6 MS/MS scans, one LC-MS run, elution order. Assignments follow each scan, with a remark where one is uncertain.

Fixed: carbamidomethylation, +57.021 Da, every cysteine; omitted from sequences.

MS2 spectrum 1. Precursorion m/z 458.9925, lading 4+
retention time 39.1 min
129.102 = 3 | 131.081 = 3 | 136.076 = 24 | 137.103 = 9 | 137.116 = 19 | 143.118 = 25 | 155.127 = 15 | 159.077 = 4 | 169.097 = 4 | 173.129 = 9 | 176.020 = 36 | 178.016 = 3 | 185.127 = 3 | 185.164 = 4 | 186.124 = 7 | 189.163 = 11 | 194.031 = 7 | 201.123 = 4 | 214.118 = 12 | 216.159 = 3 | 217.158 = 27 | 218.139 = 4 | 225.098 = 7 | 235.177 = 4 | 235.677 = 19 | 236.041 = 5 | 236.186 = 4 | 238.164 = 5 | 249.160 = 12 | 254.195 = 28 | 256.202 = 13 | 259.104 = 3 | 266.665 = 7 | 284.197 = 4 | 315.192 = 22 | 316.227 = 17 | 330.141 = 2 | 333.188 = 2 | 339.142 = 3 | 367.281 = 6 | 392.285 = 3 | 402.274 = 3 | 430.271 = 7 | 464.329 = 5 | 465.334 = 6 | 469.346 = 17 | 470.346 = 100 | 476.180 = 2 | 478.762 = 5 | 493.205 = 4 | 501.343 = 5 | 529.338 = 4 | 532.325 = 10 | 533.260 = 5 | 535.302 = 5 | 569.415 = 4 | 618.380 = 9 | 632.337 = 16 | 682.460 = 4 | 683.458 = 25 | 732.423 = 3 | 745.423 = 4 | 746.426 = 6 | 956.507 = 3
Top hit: ASGNYATVISHNPETK(+8)K(+8) (prob. 0.90)
Precursor error: +0.5 ppm
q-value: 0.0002
Observed mass: 1831.941 Da
Annotation: 131.081 a2, 136.076 imm. Y, 137.116 y1-H2O, 155.127 y1, 159.077 b2, 330.141 b4, 392.285 y3, 476.180 b5-NH3, 478.762 y8++, 493.205 b5, 535.302 y9++, 618.380 y5, 732.423 y6, 956.507 y8

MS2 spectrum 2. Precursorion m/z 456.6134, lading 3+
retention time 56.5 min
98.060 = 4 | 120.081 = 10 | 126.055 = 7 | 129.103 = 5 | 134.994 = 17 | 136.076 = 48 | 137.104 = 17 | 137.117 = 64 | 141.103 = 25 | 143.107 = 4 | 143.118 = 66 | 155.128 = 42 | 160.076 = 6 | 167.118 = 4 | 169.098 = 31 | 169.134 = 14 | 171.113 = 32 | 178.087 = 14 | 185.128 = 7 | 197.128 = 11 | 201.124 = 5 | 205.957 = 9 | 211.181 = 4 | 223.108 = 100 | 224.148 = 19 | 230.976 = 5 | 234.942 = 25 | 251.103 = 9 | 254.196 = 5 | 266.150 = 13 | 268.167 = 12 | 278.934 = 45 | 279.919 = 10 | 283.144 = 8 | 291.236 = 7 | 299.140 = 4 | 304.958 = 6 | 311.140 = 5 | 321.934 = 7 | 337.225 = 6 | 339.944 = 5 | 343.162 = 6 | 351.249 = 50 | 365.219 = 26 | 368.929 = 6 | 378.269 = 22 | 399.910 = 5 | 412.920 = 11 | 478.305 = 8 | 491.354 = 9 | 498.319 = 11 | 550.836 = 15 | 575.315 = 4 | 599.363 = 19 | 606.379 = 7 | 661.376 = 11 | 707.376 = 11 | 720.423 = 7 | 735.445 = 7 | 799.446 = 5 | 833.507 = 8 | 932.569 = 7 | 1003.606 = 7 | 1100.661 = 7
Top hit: VAPPAVLNDISK(+8)K(+8) (prob. 0.99)
Precursor error: +2.1 ppm
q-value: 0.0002
Observed mass: 1366.818 Da
Annotation: 137.117 y1-H2O, 143.118 a2, 155.128 y1, 171.113 b2, 266.150 internal APP, 268.167 b3, 291.236 y2, 337.225 a4, 343.162 internal LND, 365.219 b4, 378.269 y3, 399.910 y11+++, 478.305 internal PPAVL, 491.354 y4, 550.836 y10++, 599.363 y11++, 606.379 y5, 720.423 y6, 833.507 y7, 932.569 y8, 1003.606 y9, 1100.661 y10

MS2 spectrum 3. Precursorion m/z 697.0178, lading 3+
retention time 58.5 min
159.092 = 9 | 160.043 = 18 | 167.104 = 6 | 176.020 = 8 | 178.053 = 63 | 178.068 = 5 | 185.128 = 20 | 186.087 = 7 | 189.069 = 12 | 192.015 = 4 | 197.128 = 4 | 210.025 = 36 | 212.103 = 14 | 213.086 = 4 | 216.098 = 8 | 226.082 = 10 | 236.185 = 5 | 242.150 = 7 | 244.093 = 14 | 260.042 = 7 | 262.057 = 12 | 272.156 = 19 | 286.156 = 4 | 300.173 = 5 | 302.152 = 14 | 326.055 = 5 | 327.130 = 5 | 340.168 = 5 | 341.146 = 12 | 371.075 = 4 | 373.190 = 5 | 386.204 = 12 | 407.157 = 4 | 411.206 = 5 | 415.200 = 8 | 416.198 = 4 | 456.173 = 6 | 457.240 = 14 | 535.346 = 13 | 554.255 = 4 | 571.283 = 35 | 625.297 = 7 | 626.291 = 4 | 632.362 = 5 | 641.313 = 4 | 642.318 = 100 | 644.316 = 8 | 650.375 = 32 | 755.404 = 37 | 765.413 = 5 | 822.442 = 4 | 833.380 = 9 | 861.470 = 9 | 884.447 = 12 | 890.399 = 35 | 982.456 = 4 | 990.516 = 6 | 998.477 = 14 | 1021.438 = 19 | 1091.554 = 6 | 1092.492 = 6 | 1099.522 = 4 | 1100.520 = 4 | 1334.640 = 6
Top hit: K(+8)VWLDPNETNEIANANSR(+10) (prob. 0.99)
Precursor error: -1.9 ppm
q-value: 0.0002
Observed mass: 2088.032 Da
Annotation: 159.092 imm. W, 185.128 y1, 186.087 internal AN, 212.103 internal PN, 213.086 internal DP, 216.098 internal TN, 226.082 internal NE-H2O, 236.185 b2, 244.093 internal NE, 272.156 y2, 286.156 internal VW, 300.173 internal WL, 327.130 internal DPN, 341.146 internal PNE, 386.204 y3, 415.200 internal WLD, 456.173 internal DPNE, 457.240 y4, 535.346 b4, 554.255 y5-NH3, 571.283 y5, 625.297 y6-NH3, 632.362 b5-H2O, 642.318 y6, 650.375 b5, 755.404 y7, 861.470 b7, 884.447 y8, 990.516 b8, 998.477 y9, 1091.554 b9, 1334.640 b11

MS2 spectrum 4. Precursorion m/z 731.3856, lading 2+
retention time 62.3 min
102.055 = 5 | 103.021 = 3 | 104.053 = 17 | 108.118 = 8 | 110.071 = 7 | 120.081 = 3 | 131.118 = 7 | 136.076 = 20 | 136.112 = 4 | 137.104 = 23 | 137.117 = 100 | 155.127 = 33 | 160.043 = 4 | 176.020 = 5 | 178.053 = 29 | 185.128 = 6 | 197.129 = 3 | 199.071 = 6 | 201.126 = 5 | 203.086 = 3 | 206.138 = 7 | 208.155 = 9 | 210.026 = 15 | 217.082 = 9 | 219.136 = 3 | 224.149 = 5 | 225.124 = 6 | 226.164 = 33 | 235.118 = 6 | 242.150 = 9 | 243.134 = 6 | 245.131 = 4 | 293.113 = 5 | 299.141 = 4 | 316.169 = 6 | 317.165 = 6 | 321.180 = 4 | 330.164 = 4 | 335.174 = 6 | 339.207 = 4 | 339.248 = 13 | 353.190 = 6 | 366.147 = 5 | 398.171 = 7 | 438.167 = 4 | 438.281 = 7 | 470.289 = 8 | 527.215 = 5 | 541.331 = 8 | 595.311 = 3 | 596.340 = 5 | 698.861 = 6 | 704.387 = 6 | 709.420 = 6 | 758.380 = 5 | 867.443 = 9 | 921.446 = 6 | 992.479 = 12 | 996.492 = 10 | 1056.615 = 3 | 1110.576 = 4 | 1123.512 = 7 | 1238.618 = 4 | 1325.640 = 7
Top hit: K(+8)SEIEYYAMLAK(+8) (prob. 0.99)
Precursor error: +0.7 ppm
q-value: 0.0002
Observed mass: 1460.757 Da
Annotation: 102.055 imm. E, 104.053 imm. M, 136.076 imm. Y, 137.117 y1-H2O, 155.127 y1, 206.138 b2-H2O, 208.155 y2-H2O, 224.149 b2, 226.164 y2, 316.169 internal AML, 330.164 internal SEI, 335.174 b3-H2O, 339.248 y3, 353.190 b3, 366.147 internal YAM, 398.171 internal YYA, 470.289 y4, 527.215 internal EYYA, 541.331 y5, 595.311 b5, 704.387 y6, 758.380 b6, 867.443 y7, 921.446 b7, 992.479 b8, 996.492 y8, 1123.512 b9, 1238.618 y10, 1325.640 y11

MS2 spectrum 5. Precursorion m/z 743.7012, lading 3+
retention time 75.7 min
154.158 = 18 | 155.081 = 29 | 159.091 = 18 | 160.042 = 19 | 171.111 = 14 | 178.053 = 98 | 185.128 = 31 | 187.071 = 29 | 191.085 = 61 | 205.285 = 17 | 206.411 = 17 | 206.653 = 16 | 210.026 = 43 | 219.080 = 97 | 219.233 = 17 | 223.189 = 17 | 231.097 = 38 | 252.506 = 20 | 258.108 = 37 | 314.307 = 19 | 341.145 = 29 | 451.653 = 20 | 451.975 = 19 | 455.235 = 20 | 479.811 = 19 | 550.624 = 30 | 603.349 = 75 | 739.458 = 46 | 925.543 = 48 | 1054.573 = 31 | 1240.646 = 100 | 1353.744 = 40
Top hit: M(ox)ATEVAADALGEEWK(+8)GYVVR(+10) (prob. 0.90)
Precursor error: -3.8 ppm
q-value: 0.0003
Observed mass: 2228.082 Da
Annotation: 155.081 b2-CH4SO, 159.091 imm. W, 171.111 internal VA, 185.128 y1, 187.071 internal AD, 191.085 a2, 219.080 b2, 231.097 internal TE, 258.108 internal AAD, 603.349 y5, 739.458 y6, 925.543 y7, 1054.573 y8, 1240.646 y10, 1353.744 y11

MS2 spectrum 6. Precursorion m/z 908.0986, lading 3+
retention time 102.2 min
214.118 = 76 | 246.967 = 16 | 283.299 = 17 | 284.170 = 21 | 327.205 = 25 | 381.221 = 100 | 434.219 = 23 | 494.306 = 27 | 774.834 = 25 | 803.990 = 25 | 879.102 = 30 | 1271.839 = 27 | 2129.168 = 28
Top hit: VNLFTDFDK(+8)YMTISDEWDIPEK(+8) (prob. 0.60)
Observed mass: 2721.274 Da
Annotation: 214.118 b2, 284.170 y2, 327.205 b3, 381.221 y3, 494.306 y4

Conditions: The sample material stems from Homo sapiens. Conditions of this sample: strain: HEK293; material: cells; extract: streptavidin pulldown; silac mix: light naive cells vs heavy SBP-tagged eIF4A1-expressing cells. Digestion of the proteins employed trypsin. Tandem mass spectra were obtained on Q Exactive.